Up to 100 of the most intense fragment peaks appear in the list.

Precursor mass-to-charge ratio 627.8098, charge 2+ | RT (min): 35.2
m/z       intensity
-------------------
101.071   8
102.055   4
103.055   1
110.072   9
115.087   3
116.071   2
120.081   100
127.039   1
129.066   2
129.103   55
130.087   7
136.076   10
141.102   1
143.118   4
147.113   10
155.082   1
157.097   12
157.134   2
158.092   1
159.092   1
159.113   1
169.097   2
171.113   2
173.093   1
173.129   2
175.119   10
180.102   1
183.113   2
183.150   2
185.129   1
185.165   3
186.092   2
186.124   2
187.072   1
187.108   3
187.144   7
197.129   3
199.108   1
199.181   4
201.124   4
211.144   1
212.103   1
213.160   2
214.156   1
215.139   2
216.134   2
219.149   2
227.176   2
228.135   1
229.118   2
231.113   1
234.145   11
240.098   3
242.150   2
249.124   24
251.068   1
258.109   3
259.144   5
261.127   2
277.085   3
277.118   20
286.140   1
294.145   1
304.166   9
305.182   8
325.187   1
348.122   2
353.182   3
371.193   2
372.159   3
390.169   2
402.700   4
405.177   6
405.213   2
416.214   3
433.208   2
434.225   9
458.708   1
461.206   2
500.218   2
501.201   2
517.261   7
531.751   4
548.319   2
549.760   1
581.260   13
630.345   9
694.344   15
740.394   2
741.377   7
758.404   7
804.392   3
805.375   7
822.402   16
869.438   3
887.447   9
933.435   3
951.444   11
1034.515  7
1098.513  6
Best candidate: GVFEQLM[Oxidation]EASK (0.99)
Formula: C54H87N13O19S
Backbone bonds with an ion: 9 of 10
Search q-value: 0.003
Order taken from the database: G1-V2
Labelled peaks: Imm-Q 101.071, Imm-E 102.055, Imm-F 120.081, a2 129.103, y1-NH3 130.087, y1 147.113, b2 157.097, internal QL-CO 214.156, y2-H2O 216.134, y2 234.145, internal EQ-H2O 240.098, internal QL 242.150, internal FE-CO 249.124, internal EQ 258.109, internal LM[Oxidation] 261.127, internal M[Oxidation]E 277.085, internal FE 277.118, b3 304.166, y3 305.182, internal M[Oxidation]EA 348.122, internal EQL-H2O 353.182, internal EQL 371.193, internal LM[Oxidation]E-H2O 372.159, internal LM[Oxidation]E 390.169, y7-H2O++ 402.700, internal FEQ 405.177, a4 405.213, y4-H2O 416.214, b4 433.208, y4 434.225, internal LM[Oxidation]EA 461.206, y5-CH4SO 517.261, y9++ 549.760, y5 581.260, y6-CH4SO 630.345, y6 694.344, y7-CH4SO 758.404, y7-H2O 804.392, y7-NH3 805.375, y7 822.402, y8-CH4SO 887.447, y8-H2O 933.435, y8 951.444, y9-CH4SO 1034.515, y9 1098.513

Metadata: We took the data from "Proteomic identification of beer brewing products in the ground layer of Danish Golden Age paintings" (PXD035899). Palaeoproteomic analysis of the ground layer of canvas paintings from the Danish Golden Age, to identify the protein-based materials used. Samples from ten paintings were digested and measured by LC-MS/MS alongside laboratory blanks, and the data were also processed with a metabolomics workflow. The sample: material: painting ground layer (canvas). Proteins were proteolysed with trypsin. These are HCD spectra acquired on Q Exactive HF.